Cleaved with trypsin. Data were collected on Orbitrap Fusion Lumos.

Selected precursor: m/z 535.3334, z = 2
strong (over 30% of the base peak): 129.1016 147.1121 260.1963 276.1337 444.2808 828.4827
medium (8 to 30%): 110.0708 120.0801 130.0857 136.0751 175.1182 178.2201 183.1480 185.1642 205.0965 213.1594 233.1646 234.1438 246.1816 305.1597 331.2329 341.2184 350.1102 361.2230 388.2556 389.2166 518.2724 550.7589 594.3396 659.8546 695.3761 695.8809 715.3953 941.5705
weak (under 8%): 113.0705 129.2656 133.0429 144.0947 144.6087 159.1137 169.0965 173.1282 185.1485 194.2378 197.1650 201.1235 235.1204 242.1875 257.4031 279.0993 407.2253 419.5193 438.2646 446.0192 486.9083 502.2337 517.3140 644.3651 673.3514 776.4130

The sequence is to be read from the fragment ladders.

A precursor at m/z 535.3334 with charge 2+ means a neutral mass of 1068.652 Da.

y ladder from the C-terminus, baseline water + proton = 19.018:
y1 147.1121: +128.0943 = K
y2 234.1438: +87.0317 = S
y4 444.2808: +210.1370 = a gap that fits L/I + P (order open)
y6 644.3651: +200.0843 = a gap that fits A + E (order open)
y7 715.3953: +71.0302 = A
y8 828.4827: +113.0874 = L/I
y9 941.5705: +113.0878 = L/I
Gap from the last y ion to MH+: 128.09 = K

These singly charged ions give only part of the sequence: KLLA<gap 200.0843><gap 210.1370>SK. Leu and Ile weigh the same, so both are written L.

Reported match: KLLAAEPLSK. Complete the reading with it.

Gap 200.0843 -> AE (200.080)
Gap 210.1370 -> PL (210.137)
The whole peptide comes to 1068.654 Da, against 1068.652 measured.

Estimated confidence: almost certain, 99%
Interpreted peaks: {"y1-H2O+": 129.1016, "y1-NH3+": 130.0857, "y1+": 147.1121, "y2+": 234.1438, "b2+": 242.1875, "y4+": 444.2808, "y6+": 644.3651, "y7+": 715.3953, "y8+": 828.4827, "y9+": 941.5705}